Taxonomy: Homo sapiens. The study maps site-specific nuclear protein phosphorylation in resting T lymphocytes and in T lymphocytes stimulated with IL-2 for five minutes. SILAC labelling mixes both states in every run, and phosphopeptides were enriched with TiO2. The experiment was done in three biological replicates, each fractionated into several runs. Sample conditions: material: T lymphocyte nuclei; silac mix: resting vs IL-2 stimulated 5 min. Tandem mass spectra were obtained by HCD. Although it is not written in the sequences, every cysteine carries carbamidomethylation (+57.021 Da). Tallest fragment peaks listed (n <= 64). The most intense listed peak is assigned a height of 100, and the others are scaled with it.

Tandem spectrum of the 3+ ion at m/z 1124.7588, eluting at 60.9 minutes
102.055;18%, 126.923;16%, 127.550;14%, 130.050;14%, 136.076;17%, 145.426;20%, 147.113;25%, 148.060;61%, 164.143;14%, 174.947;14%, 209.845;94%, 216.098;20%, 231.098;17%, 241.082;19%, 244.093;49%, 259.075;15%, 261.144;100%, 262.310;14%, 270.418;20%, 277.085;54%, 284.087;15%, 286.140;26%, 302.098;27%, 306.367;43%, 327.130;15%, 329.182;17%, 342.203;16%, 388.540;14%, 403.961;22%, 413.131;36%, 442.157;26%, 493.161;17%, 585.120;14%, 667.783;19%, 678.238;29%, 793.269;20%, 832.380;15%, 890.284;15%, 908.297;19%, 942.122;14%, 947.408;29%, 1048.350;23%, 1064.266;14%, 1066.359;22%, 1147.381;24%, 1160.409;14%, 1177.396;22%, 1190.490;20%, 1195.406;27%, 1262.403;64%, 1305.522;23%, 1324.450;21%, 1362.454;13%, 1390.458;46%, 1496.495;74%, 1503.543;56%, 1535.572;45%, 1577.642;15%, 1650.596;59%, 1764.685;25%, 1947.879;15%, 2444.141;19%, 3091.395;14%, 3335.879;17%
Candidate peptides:
* M[Oxidation]ESEGGADDSAEEGDLLDDDDNEDRGDDQLE	almost certain
Mods: oxidation on M1 | Molecular formula: C128H194N36O69S | Calculated mass: 3371.2499 Da | Precursor error: +1.4 ppm | Explained intensity: 51% | Bond coverage: 17 of 30 | Species: Homo sapiens | Neutral mass: 3371.255 Da | Order taken from the database: M1-E2, S3-E4, G5-A7, S10-A11, G14-D15, N22-E23, R25-Q29
Marked peaks: 148.060 -> y1, 261.144 -> y2, 832.380 -> y7, 947.408 -> y8, 1190.490 -> y10, 1305.522 -> y11, 1535.572 -> y13, 1650.596 -> y14, 277.085 -> b2, 493.161 -> b4, 678.238 -> b7, 793.269 -> b8, 908.297 -> b9, 1066.359 -> b11, 1195.406 -> b12, 1324.450 -> b13, 1496.495 -> b15, 130.050 -> y1-18, 259.075 -> b2-18, 890.284 -> b9-18, 1048.350 -> b11-18, 1177.396 -> b12-18, 216.098 -> NE-28 internal, 244.093 -> NE internal, 286.140 -> GDL internal, 302.098 -> ADD internal, 342.203 -> DLL internal, 102.055 -> immonium E